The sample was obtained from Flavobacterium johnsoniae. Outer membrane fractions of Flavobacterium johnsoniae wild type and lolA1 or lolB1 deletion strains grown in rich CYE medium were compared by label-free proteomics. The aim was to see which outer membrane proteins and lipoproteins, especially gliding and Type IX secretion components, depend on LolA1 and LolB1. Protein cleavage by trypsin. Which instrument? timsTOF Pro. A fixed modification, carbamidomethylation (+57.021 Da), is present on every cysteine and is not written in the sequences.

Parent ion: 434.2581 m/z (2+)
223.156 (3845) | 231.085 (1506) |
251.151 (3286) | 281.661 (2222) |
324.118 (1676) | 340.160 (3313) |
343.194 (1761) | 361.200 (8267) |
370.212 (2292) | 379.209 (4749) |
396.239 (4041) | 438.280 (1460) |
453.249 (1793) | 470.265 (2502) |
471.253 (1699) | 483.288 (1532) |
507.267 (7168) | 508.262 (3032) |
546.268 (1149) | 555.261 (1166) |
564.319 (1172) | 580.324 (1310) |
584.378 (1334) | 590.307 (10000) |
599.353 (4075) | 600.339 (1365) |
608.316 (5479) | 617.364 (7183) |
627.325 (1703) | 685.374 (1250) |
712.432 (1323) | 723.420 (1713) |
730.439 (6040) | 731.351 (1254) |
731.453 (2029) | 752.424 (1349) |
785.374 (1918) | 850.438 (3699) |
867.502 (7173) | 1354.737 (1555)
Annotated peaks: 617.364 y5; 730.439 y6 +I; 251.151 b2 +HI; 379.209 b3 +Q; 507.267 b4 +Q; 608.316 b5 +T; 361.200 b6^2 +I; 599.353 y5-H2O; 600.339 y5-NH3; 712.432 y6-H2O; 590.307 b5-H2O; 223.156 a2; 580.324 a5; 867.502 precursor; 471.253 int IQQT
Best match: HIQQTIK - near certain, 99%
Elemental formula: C38H66N12O11; Mass error: +4.9 ppm; Intensity explained: 60%; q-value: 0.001